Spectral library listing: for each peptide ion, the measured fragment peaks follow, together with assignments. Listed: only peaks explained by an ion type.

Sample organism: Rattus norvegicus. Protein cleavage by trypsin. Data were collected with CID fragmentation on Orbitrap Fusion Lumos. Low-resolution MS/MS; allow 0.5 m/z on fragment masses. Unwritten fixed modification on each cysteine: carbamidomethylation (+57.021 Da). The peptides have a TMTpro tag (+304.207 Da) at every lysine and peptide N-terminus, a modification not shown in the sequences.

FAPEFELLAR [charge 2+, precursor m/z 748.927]
1323.71=4 b9+ isotope
1322.73=16 b9+
1252.68=3 b8+ isotope
1251.69=13 b8+
1139.58=4 b7+ isotope
1138.58=17 b7+
1046.55=22 y9+ isotope
1045.58=83 y9+
1026.52=11 b6+ isotope
1025.51=61 b6+
997.53=3 a6+
975.54=24 y8+ isotope
974.55=100 y8+
897.57=7 b5+ isotope
896.43=10 b5+
740.03=14 prec-H2O++
731.31=27 b4-H2O+ or y6-NH3+
721.48=14 a4+
620.29=3 b3+
524.29=8 b2+ isotope
523.32=80 b2+
473.32=5 y4+ isotope
472.31=48 y4+
455.32=3 y4-NH3+
453.25=8 b1+ isotope
452.27=80 b1+
424.28=25 a1+
342.21=5 y3-NH3+
Reliability: very strong, 99%

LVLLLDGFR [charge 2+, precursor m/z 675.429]
972.65=23 b6+ isotope
971.64=100 b6+
933.53=6 y8+ isotope
932.56=25 y8+
856.61=12 b5+
834.55=4 y7+ isotope
833.45=15 y7+
744.42=4 b4+ isotope
743.52=22 b4+
720.36=6 y6+
666.53=31 prec-H2O++
630.44=20 b3+
518.24=4 b2+ isotope
517.35=21 b2+
477.25=5 y4-NH3+
419.20=4 b1+ isotope
418.28=24 b1+
380.18=9 y3+ isotope
379.23=90 y3+
Reliability: very strong, 99%

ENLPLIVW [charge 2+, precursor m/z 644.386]
1084.69=7 b7+ isotope
1083.71=23 b7+
985.57=23 b6+ isotope
984.61=100 b6+
871.53=26 b5+
661.36=27 b3+
635.48=23 prec-H2O++
531.40=29 b2-NH3+
417.21=4 y3+
304.21=43 y2+
205.09=9 y1+
Reliability: very strong, 98%